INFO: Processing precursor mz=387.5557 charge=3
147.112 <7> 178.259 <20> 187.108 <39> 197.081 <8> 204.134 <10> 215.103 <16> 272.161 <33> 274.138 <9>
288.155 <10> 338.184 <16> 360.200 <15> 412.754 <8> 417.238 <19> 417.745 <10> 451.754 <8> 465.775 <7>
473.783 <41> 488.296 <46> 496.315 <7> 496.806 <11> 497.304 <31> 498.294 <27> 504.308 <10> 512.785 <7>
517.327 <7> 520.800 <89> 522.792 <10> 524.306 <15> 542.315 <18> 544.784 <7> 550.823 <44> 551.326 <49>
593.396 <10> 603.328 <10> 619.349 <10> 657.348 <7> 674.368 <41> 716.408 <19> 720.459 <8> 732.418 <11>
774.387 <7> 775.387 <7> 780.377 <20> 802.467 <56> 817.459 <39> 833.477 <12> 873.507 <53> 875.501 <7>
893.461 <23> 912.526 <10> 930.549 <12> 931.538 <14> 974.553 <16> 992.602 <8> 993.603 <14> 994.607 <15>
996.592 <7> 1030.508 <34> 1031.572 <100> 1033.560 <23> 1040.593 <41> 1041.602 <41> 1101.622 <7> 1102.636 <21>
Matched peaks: 147.112 y1 | 204.134 y2 | 504.308 y5 | 619.349 y6 | 732.418 y7 | 833.477 y8 | 417.238 y8 2+ | 473.783 y9 2+ | 360.200 z4 | 488.296 z5 | 603.328 z6 | 716.408 z7 | 817.459 z8 | 930.549 z9 | 465.775 z9 2+ | 215.103 b2 | 542.315 b5 | 657.348 b6 | 674.368 c6 | 802.467 c7 | 873.507 c8 | 974.553 c9 | 1031.572 c10 | 288.155 y3-NH3 | 524.306 b5-H2O | 187.108 a2
Best match: DVITIDKATGK (99%)
Molecular formula: C50H89N13O18
Calculated monoisotopic mass: 1159.6449 Da
Backbone bonds with an ion: 9 of 10
Source protein: RuvB-like 2 (RUVBL2, Q9Y230)
Protein positions: 191-201
Species: Homo sapiens
Precursor neutral mass: 1159.645 Da

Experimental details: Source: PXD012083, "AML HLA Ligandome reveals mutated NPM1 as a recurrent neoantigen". Origin (species): Homo sapiens. Peptides analyzed as is, no protease digest. Fragmentation | EThcD.